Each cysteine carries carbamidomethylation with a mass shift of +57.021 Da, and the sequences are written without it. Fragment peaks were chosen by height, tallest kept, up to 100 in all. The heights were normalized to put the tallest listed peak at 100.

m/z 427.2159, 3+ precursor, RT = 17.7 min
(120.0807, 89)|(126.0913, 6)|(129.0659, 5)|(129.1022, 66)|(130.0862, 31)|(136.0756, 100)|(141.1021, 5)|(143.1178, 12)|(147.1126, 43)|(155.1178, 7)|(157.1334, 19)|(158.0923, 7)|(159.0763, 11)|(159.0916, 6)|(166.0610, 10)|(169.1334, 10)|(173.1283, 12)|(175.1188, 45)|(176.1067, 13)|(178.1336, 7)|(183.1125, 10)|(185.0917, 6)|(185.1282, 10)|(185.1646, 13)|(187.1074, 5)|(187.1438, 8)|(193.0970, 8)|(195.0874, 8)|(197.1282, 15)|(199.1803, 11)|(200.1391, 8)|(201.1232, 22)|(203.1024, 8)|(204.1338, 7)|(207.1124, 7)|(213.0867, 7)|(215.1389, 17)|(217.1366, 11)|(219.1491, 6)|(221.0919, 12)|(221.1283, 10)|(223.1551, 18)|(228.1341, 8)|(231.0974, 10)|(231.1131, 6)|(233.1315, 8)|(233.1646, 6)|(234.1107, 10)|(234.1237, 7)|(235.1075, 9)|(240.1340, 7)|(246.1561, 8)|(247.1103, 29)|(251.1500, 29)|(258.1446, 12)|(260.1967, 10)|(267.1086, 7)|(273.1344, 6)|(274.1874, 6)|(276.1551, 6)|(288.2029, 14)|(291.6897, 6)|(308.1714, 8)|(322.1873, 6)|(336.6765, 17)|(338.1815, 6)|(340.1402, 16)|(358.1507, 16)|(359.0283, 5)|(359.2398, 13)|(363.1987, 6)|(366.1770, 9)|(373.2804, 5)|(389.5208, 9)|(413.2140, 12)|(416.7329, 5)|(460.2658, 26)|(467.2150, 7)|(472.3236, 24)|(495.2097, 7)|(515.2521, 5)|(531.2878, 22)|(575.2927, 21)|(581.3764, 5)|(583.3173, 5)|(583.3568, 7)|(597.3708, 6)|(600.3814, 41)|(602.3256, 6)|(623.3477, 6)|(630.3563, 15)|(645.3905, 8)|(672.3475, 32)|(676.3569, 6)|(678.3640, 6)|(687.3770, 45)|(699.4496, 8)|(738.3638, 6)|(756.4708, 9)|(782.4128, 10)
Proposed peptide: LHGYHPDWVR
Probability correct: 99%
Mods: none; Theoretical neutral mass: 1278.6258 Da; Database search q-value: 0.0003; Neutral mass: 1278.626 Da
What each peak is:
136.0756  immonium Y
175.1188  y1
672.3475  y5
251.1500  b2
460.2658  y3
575.2927  y4
223.1551  a2
336.6765  y5²⁺
358.1507  int HGY
389.5208  y9³⁺
308.1714  b3
158.0923  y1-NH3
495.2097  int HGYH
159.0916  immonium W
274.1874  y2
515.2521  y8²⁺

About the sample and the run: Cecal microbial cells incubated anaerobically at 37 °C in 10-fold diluted Gifu medium with 4 g/l inulin or U-13C-inulin; proteins trypsin-digested; label-free DDA LC-MS/MS on Orbitrap Fusion. The protease here was trypsin. These are HCD spectra acquired on Orbitrap Fusion.